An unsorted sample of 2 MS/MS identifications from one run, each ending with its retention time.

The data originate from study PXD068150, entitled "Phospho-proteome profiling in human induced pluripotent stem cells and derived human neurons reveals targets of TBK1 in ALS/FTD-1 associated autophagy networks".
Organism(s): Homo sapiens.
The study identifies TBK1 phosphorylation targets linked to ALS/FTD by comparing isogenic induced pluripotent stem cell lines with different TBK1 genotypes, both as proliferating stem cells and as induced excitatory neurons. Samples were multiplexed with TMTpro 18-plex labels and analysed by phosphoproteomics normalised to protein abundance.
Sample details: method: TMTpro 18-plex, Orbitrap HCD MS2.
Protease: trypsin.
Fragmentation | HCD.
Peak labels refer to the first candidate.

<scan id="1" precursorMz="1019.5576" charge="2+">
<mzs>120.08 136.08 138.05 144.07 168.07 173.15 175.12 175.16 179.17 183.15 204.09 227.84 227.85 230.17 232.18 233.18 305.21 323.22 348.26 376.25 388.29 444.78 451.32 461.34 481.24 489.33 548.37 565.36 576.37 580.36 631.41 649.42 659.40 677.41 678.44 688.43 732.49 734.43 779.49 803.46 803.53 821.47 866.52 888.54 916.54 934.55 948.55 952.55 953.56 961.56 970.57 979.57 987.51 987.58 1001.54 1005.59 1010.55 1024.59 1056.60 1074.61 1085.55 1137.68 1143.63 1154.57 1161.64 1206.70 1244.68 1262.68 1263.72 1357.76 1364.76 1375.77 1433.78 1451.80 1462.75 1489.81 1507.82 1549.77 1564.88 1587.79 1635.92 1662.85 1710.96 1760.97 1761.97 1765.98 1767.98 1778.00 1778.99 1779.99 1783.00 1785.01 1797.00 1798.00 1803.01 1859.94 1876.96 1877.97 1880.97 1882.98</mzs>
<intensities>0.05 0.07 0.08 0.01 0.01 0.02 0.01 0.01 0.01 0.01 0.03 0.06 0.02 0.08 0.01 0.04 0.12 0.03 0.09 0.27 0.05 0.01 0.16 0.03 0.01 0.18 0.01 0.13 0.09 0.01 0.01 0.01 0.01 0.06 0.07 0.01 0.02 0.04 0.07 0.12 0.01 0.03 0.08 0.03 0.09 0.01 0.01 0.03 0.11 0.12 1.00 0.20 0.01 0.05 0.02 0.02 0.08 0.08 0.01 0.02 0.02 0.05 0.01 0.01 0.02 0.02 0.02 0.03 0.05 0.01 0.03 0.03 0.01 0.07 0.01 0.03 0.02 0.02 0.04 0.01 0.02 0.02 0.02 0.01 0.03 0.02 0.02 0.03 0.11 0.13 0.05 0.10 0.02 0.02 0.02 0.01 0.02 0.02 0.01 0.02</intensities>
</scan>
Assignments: 451.32 [y1]; 565.36 [y2]; 678.44 [y3]; 779.49 [y4]; 866.52 [y5]; 953.56 [y6]; 1024.59 [y7]; 1137.68 [y8]; 1462.75 [y11]; 1549.77 [y12]; 1662.85 [y13]; 376.25 [b1]; 489.33 [b2]; 576.37 [b3]; 677.41 [b4]; 734.43 [b5]; 1085.55 [b8]; 1587.79 [b13]; 1206.70 [y9-H3PO4]; 1263.72 [y10-H3PO4]; 1364.76 [y11-H3PO4]; 1451.80 [y12-H3PO4]; 1564.88 [y13-H3PO4]; 659.40 [b4-H2O]; 803.46 [b6-H3PO4]; 916.54 [b7-H3PO4]; 987.58 [b8-H3PO4]; 1074.61 [b9-H3PO4]; 1154.57 [b9-H2O]; 1161.64 [b10-H3PO4]; 1262.68 [b11-H3PO4]; 1375.77 [b12-H3PO4]; 1489.81 [b13-H3PO4]; 348.26 [a1]; 461.34 [a2]; 548.37 [a3]; 649.42 [a4]; 970.57 [parent-H3PO4++]; 1010.55 [parent-H2O++]; 305.21 [cleaved tag]
Sequences that fit:
  [+304.2071]-AISTGS[+79.9663]LASSTLNK[+304.2071]	high, 99%
Elution time: 159.9 minutes

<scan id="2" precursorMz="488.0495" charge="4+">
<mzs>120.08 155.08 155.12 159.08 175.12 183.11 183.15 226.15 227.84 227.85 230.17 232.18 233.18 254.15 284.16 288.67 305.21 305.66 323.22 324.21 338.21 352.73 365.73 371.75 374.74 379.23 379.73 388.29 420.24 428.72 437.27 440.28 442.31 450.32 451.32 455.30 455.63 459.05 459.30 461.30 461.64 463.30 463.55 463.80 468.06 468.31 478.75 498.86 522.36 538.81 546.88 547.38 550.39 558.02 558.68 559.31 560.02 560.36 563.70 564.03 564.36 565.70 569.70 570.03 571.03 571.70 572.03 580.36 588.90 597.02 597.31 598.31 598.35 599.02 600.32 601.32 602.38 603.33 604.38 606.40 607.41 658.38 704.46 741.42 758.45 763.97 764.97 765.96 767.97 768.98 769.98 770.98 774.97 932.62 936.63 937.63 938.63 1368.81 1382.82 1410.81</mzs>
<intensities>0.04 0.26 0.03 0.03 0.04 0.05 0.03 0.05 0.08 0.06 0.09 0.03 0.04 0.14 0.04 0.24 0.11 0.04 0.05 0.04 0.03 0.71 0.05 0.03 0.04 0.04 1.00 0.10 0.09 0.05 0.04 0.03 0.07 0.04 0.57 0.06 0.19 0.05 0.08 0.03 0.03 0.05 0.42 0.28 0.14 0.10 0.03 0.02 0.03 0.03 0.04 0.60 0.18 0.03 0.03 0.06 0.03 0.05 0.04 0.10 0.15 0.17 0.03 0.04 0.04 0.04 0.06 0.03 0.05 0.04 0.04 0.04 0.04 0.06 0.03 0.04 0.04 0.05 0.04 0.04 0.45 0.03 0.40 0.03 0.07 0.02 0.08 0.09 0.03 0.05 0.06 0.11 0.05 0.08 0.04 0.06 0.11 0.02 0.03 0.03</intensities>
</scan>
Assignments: 451.32 [y1]; 442.31 [y2++]; 498.86 [y3++]; 547.38 [y4++]; 420.24 [b1]; 288.67 [b2++]; 338.21 [b3++]; 428.72 [b4++]; 588.90 [y5-H3PO4++]; 559.31 [b2-NH3]; 658.38 [b3-NH3]; 758.45 [b4-H3PO4]; 379.73 [b4-H3PO4++]; 741.42 [b7-NH3++]; 463.55 [parent-H3PO4++++]; 305.21 [cleaved tag]; 463.80 [parent-H3PO4++++ isotope]
Sequences that fit:
  [+304.2071]-DRVT[+79.9663]PIK[+304.2071]K[+304.2071]	high, 99%
Elution time: 104.3 minutes